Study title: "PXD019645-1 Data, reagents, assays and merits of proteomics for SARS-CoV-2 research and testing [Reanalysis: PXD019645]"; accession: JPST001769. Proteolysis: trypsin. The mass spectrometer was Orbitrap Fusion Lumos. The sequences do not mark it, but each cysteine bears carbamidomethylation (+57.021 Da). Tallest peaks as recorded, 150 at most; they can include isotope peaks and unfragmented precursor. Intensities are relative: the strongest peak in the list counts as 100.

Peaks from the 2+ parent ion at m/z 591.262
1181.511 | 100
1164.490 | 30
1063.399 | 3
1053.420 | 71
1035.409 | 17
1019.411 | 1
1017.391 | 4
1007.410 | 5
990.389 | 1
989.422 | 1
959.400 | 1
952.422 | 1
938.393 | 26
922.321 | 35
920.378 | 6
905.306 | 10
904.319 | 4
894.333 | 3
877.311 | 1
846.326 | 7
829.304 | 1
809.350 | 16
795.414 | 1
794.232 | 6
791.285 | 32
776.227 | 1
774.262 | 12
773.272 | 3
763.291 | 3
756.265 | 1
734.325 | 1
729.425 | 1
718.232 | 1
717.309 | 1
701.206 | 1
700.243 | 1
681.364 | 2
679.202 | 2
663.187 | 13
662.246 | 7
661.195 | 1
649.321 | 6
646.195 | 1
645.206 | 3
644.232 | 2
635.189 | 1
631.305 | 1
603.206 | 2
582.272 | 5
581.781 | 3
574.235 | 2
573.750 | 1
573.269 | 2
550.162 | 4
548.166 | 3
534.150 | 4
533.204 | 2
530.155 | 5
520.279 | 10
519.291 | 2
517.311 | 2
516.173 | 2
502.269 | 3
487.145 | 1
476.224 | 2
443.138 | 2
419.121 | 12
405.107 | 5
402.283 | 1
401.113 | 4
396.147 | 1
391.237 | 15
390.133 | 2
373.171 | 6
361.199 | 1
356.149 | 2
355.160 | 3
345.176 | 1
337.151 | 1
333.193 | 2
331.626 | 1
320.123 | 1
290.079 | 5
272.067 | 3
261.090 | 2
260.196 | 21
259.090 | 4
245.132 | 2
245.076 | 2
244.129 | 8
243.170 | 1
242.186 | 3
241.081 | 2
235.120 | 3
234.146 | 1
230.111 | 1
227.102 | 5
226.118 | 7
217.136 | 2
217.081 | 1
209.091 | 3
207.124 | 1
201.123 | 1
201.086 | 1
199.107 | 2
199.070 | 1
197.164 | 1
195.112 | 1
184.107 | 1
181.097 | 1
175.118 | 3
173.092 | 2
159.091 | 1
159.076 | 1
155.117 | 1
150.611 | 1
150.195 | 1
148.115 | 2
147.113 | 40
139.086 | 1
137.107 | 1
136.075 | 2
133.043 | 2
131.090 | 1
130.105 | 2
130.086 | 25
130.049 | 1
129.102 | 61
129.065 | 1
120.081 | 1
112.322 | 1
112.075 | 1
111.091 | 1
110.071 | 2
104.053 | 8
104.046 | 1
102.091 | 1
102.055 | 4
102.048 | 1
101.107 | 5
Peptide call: KDECEEMLK, probability 99%
Mods: only the fixed ones; Calculated mass: 1180.5104 Da; Bonds covered: 8 of 8; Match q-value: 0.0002; Observed mass: 1180.509 Da; Order not fixed by the main ion series: none
Interpreted peaks: a1 at 101.107, imm E at 102.055, imm M at 104.053, y1-H2O at 129.102, y1-NH3 at 130.086, y1-H2O 13C at 130.105, y1-NH3 13C at 131.090, imm C(cam) at 133.043, y1 at 147.113, y1 13C at 148.115, internal DE-CO at 217.081, internal ML-CO at 217.136, b2-H2O at 226.118, b2-NH3 at 227.102, internal EE-H2O at 241.081, y2-H2O at 242.186, y2-NH3 at 243.170, b2 at 244.129, internal DE at 245.076, internal ML at 245.132, internal EE at 259.090, y2 at 260.196, internal EM at 261.090, internal EC-H2O at 272.067, internal EC at 290.079, b5^2 at 331.626, a3 at 345.176, b3-H2O at 355.160, b3 at 373.171, internal EEM at 390.133, y3 at 391.237, b6^2 at 396.147, internal ECE-H2O at 401.113, internal DEC at 405.107, internal ECE at 419.121, y4-H2O at 502.269, b4-NH3 at 516.173, y4 at 520.279, b4 at 533.204, internal DECE at 534.150, internal ECEE at 548.166, internal CEEM at 550.162, y5-H2O at 631.305, b5-H2O at 644.232, y5 at 649.321, b5 at 662.246, a6 at 763.291, b6-H2O at 773.272, b6-NH3 at 774.262, b6 at 791.285, y6 at 809.350, a7 at 894.333, b7-H2O at 904.319, b7-NH3 at 905.306, y7-H2O at 920.378, b7 at 922.321, y7 at 938.393, a8 at 1007.410, b8-H2O at 1017.391, b8 at 1035.409, y8 at 1053.420, parent at 1181.511